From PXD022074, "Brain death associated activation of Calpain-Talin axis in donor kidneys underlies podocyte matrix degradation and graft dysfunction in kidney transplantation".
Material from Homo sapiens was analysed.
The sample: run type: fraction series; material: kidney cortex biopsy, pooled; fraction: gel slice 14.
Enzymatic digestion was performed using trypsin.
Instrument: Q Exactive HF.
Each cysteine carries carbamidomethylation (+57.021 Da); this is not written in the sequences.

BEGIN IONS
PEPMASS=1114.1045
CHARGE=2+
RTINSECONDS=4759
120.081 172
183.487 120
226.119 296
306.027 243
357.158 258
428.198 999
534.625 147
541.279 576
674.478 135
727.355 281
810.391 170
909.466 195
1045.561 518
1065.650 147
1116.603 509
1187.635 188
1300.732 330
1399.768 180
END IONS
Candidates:
1. [+26.0157]-AQMALWTVLAAPLLMSTDLR, 40%
2. anything else, 60%
Observed mass: 2226.194 Da
Annotated peaks: b2 = 226.12, b3 = 357.16, b4 = 428.20, b5 = 541.28, b6 = 727.36, b7-H2O = 810.39, b8-H2O = 909.47, y9 = 1045.56, y10 = 1116.60, y11 = 1187.64, y12 = 1300.73